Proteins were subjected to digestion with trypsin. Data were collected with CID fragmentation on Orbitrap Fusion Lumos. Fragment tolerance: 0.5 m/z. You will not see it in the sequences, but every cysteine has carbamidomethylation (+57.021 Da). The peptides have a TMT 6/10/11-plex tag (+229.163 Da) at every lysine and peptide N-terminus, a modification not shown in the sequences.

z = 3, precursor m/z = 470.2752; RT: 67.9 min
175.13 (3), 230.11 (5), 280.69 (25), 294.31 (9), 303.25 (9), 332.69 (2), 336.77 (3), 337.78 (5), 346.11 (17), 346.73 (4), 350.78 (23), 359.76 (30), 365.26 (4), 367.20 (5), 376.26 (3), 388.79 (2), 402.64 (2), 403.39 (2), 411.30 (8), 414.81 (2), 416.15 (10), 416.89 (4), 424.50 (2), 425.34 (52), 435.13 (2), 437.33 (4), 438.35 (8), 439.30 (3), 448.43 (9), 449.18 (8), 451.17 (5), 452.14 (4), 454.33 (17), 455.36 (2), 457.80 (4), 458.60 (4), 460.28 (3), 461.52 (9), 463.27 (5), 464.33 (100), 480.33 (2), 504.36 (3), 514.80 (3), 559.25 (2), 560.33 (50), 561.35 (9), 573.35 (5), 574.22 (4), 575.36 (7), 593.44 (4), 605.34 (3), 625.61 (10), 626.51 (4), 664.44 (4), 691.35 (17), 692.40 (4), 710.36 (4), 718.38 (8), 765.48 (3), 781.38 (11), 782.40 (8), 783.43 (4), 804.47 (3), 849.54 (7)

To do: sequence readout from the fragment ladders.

A precursor at m/z 470.2752 with charge 3+ means a neutral mass of 1407.804 Da.

The y series goes from the C-terminus, and its starting value is water plus a proton (19.018):
y1 376.26: +357.24 = K(+229.16)
y2 463.27: +87.01 = S
y3 560.33: +97.06 = P
y4 691.35: +131.02 = M
y5 804.47: +113.12 = L/I
From the last y ion up to MH+: 604.34 = unidentified residues

b ions, from the N-terminus, starting at a proton (1.007):
b1 367.20: +366.19 = H with the terminal +229.16
b2 504.36: +137.16 = H
b3 605.34: +100.98 = T
b4 718.38: +113.04 = L/I
b5 849.54: +131.16 = M
Subtract the last b ion from the whole peptide (MH+, less water): 541.26 = unidentified residues

The peptide in the match is HHTIMPSK, at 1407.806 Da by calculation. Telling L from I takes more than these masses.

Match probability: 99%
Annotation:
y1 376.26
y2 463.27
y3 560.33
y3++ 280.69
y4 691.35
y4++ 346.11
y5 804.47
b1 367.20
b2 504.36
b3 605.34
b3++ 303.25
b4 718.38
b4++ 359.76
b5 849.54
b5++ 425.34
b4-H2O++ 350.78
b5-H2O++ 416.15
prec-H2O+++ 464.33
y3 iso1 561.35
y4 iso1 692.40